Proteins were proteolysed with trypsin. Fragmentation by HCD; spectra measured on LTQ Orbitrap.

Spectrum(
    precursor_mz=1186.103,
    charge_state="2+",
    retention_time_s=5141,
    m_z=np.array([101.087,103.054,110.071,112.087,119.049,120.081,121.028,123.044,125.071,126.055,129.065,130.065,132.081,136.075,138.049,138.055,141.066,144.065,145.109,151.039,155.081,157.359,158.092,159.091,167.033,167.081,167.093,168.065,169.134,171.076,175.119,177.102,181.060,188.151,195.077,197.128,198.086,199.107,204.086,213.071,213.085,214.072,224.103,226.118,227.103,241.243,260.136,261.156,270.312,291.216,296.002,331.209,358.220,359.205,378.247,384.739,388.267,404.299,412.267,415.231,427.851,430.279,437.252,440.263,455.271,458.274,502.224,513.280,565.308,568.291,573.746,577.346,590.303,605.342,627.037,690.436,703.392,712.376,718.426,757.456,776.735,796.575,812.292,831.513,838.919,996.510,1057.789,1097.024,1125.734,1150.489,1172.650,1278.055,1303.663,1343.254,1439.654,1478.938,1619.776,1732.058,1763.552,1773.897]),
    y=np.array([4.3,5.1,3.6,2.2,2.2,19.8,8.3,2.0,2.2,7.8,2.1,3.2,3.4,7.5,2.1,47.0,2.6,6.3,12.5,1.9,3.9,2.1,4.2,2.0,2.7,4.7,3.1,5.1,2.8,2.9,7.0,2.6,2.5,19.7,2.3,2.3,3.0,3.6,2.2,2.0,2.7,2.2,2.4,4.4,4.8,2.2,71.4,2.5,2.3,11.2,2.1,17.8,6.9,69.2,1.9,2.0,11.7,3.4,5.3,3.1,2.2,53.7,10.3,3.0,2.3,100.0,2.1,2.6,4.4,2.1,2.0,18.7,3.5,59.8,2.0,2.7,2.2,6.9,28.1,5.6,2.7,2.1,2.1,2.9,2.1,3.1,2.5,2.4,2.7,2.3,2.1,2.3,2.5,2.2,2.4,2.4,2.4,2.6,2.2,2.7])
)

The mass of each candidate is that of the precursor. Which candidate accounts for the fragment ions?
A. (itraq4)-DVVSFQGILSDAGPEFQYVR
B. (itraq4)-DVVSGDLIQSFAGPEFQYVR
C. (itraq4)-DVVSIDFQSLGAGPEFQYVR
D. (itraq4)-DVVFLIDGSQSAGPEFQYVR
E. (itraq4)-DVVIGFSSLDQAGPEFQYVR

(itraq4)-DVVFLIDGSQSAGPEFQYVR (D). How many b and y ions match? 7 for A, 7 for B, 7 for C, 10 for D and 7 for E.

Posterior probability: 99%
Peak annotations:
- 458.274: b3
- 260.136: b1
- 359.205: b2
- 605.342: b4
- 430.279: a3
- 718.426: b5
- 120.081: immonium F
- 577.346: a4
- 331.209: a2
- 145.109: tag ion
- 437.252: y3
- 136.075: immonium Y
- 175.119: y1
- 712.376: y5
- 227.103: PE internal
- 565.308: y4
- 226.118: AGP internal
- 158.092: y1-NH3
- 155.081: GP internal
- 199.107: PE-CO internal
- 440.263: b3-H2O
- 831.513: b6
- 690.436: a5
- 112.087: immonium R-NH3
- 129.065: AG internal